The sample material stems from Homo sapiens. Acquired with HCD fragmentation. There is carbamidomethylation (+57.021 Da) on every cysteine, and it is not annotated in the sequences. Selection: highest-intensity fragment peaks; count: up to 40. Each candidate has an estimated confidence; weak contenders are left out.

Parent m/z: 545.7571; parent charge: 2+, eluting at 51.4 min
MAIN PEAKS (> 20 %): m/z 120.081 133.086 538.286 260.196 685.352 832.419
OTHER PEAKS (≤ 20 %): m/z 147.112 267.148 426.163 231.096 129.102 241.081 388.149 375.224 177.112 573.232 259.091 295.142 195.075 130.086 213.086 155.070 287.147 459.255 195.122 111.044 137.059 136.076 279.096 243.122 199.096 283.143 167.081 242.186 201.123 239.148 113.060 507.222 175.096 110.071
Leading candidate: EEFFYDIK (0.99)
Elemental formula: C53H71N9O16
Monoisotopic mass: 1089.5019 Da
Share of listed intensity explained: 74%
Source protein: Rabphilin-3A (RPH3A, Q9Y2J0)
Measured neutral mass: 1089.500 Da
Residues whose order the peaks leave open: none
Marked peaks: y1 = 147.112; y2 = 260.196; y3 = 375.224; y4 = 538.286; y5 = 685.352; y6 = 832.419; b2 = 259.091; y1-H2O = 129.102; y1-NH3 = 130.086; y2-H2O = 242.186; b2-H2O = 241.081; b3-H2O = 388.149; a2 = 231.096; internal FF-CO = 267.148; internal YD = 279.096; internal FF = 295.142; internal FYD = 426.163; internal FFYD = 573.232; imm. F = 120.081; imm. Y = 136.076